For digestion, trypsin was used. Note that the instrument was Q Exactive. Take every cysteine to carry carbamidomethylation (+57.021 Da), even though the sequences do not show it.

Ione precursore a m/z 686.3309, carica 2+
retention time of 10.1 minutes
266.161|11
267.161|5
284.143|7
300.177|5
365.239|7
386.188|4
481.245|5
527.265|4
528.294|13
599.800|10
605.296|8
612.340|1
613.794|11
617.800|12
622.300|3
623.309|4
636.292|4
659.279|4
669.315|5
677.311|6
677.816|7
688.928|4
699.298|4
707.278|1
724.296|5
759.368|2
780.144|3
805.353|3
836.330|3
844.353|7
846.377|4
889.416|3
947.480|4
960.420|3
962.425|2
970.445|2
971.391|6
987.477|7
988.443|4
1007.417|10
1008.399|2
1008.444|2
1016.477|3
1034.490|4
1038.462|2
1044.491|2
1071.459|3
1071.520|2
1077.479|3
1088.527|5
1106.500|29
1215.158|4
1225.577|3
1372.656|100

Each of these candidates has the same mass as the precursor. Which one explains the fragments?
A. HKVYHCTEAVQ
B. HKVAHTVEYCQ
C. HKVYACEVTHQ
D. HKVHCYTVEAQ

Answer: C, HKVYACEVTHQ.

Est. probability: 0.99
Fragment matches:
m/z 844.353: y7
m/z 1007.417: y8
m/z 1106.500: y9
m/z 617.800: y10++
m/z 266.161: b2
m/z 528.294: b4
m/z 759.368: b6
m/z 987.477: b8
m/z 1088.527: b9
m/z 1225.577: b10
m/z 970.445: b8-NH3
m/z 677.311: parent-H2O++
m/z 677.816: parent-NH3++